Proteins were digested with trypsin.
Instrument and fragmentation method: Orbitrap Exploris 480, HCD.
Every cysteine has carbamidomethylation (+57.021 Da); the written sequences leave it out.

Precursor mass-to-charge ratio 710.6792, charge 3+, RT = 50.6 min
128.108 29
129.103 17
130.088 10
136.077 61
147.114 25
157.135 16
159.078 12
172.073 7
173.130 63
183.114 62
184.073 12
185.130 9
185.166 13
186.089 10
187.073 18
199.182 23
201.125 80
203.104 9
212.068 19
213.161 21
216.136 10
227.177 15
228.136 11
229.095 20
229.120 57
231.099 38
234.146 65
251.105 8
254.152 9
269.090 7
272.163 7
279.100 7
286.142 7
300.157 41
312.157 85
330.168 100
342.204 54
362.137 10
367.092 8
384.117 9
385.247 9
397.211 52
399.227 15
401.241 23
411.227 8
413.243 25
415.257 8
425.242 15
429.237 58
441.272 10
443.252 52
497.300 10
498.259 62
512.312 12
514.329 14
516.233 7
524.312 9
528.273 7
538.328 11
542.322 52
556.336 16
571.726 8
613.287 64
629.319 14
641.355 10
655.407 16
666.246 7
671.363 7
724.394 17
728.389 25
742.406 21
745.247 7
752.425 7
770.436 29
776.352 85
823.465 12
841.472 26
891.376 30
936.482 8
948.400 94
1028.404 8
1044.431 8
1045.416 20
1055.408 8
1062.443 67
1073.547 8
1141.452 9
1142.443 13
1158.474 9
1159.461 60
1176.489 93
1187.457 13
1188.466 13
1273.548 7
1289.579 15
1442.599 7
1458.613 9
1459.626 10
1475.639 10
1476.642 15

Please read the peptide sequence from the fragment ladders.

The precursor's neutral mass is 2129.016 Da, given m/z 710.6792 and charge 3+.

y ions, from the C-terminus, starting at water plus a proton (19.018):
y1 147.114: +128.096 = K
y2 234.146: +87.032 = S
y3 397.211: +163.065 = Y
y4 498.259: +101.048 = T
y5 613.287: +115.028 = D
y6 776.352: +163.065 = Y
y7 891.376: +115.024 = D
y8 948.400: +57.024 = G
y9 1062.443: +114.043 = N
y10 1176.489: +114.046 = N
y11 1289.579: +113.090 = L/I
y(n) 1475.639: +186.060 = a gap consistent with W, or A + D, or E + G
From the last y ion to the whole peptide (MH+): 654.38 = an unassigned stretch

b series read N-terminus first; origin at a proton (1.007):
b2 201.125: +200.118 = a gap consistent with L/I + S, or T + V
b3 330.168: +129.043 = E
b4 429.237: +99.069 = V
b5 542.322: +113.085 = L/I
b6 655.407: +113.085 = L/I
b7 770.436: +115.029 = D
b8 841.472: +71.036 = A

Combined: [200.118 Da]EVLLDALNNGDYDTYSK. These steps give only the mass of each gap. L = Leu or Ile.

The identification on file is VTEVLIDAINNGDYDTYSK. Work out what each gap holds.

The gap of 200.118 is VT, calculated 200.116.
The peptide's calculated mass is 2129.016 Da.

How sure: near certain, 99%
Annotated peaks: y(1) at 147.114, y(2) at 234.146, y(3) at 397.211, y(4) at 498.259, y(5) at 613.287, y(6) at 776.352, y(7) at 891.376, y(8) at 948.400, y(9) at 1062.443, y(10) at 1176.489, y(11) at 1289.579, y(13) at 1475.639, b(2) at 201.125, b(3) at 330.168, b(4) at 429.237, b(5) at 542.322, b(6) at 655.407, b(7) at 770.436, b(8) at 841.472, y(1)-H2O at 129.103, y(1)-NH3 at 130.088, y(2)-H2O at 216.136, y(9)-H2O at 1044.431, y(9)-NH3 at 1045.416, y(10)-H2O at 1158.474, y(10)-NH3 at 1159.461, y(13)-NH3 at 1458.613, b(2)-H2O at 183.114, b(3)-H2O at 312.157, b(4)-H2O at 411.227, b(5)-H2O at 524.312, b(7)-H2O at 752.425, b(8)-H2O at 823.465, a(2) at 173.130, a(4) at 401.241, a(5) at 514.329, int. AI-CO at 157.135, int. DA-CO at 159.078, int. NG at 172.073, int. AI at 185.130, int. VL-CO at 185.166, int. DA at 187.073, int. LI-CO at 199.182, int. TE-CO at 203.104, int. VL at 213.161, int. LI at 227.177, int. IN at 228.136, int. NN at 229.095, int. EV at 229.120, int. TE at 231.099, int. YS at 251.105, int. DY at 279.100, int. IDA at 300.157, int. EVL at 342.204, int. LIDA at 413.243, int. VLID at 441.272, int. TEVL at 443.252, Imm-Y at 136.077, y(13)-NH3 isotope at 1459.626, y(13) isotope at 1476.642